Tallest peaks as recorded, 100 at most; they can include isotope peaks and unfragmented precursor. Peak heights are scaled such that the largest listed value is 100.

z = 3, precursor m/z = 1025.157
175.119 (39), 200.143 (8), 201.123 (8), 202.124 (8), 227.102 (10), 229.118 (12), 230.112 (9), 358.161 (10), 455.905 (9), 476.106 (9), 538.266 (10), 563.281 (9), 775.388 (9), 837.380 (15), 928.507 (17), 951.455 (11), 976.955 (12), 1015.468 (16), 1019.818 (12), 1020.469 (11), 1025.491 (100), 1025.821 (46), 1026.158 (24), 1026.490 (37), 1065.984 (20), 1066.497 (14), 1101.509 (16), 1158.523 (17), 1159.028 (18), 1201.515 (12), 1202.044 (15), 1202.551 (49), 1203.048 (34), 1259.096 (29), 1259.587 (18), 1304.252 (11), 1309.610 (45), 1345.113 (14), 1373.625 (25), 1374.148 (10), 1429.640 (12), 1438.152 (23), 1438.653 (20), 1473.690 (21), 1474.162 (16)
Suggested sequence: KAEGATLSNATGAVESTSQ[Deamidated]AGDRGSVSSYDR
Assignment confidence: moderate
Explained peaks: 175.119 y1; 200.143 b2; 837.380 y16^2; 1015.468 y20^2; 1065.984 y21^2; 1101.509 y22^2; 1158.523 y23^2; 1159.028 y23^2 13C; 1202.044 y24^2; 1259.096 b27-NH3^2; 1259.587 b27-NH3^2 13C

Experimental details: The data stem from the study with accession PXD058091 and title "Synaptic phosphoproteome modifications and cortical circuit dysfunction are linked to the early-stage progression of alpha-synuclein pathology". Species of origin: Mus musculus. Recorded for this sample: strain: C57; material: sensorimotor cortex homogenate; treatment: alpha-synuclein preformed fibrils; time: 3 months post-injection; extract: phosphopeptide enrichment (PolyMAC). Proteolysis was carried out with trypsin. Acquired on Orbitrap Fusion Lumos with HCD.